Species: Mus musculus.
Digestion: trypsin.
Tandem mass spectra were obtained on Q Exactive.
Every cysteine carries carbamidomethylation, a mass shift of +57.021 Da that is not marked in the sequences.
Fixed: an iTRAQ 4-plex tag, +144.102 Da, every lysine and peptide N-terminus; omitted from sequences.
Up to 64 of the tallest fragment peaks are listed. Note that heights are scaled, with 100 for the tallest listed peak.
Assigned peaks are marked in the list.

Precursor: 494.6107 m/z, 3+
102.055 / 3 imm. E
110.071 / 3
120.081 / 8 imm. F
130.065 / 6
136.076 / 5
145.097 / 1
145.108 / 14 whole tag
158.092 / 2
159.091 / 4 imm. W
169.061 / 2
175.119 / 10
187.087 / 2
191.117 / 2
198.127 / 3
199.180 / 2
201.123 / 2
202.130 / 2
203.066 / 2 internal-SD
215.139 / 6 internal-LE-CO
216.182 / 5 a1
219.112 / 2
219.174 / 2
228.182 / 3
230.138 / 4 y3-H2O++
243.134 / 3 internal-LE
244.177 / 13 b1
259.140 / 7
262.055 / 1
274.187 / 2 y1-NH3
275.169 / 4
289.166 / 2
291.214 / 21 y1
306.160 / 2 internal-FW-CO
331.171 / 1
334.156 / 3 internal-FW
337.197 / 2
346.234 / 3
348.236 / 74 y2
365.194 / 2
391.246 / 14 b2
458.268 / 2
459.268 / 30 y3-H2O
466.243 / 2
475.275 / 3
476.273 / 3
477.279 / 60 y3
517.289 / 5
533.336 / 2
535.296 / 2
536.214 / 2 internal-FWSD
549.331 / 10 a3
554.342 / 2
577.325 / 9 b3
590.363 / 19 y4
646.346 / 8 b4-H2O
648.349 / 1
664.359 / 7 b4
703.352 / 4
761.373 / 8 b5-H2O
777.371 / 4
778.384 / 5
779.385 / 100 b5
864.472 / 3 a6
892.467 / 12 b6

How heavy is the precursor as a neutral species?
By the relation M = (m/z − 1.00728) × 3, M is 1480.810 Da.

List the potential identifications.
1. VFWSDLLEGK	firm

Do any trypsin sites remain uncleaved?
No site was missed.

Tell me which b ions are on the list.
b1, b2, b3, b4, b5 and b6.

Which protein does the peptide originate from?
Low-density lipoprotein receptor-related protein 2 (Lrp2, A2ARV4), residues 1481 to 1490.

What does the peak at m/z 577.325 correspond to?
For m/z 577.325, the assignment is b3: the first 3 residues (VFW), charge 1+.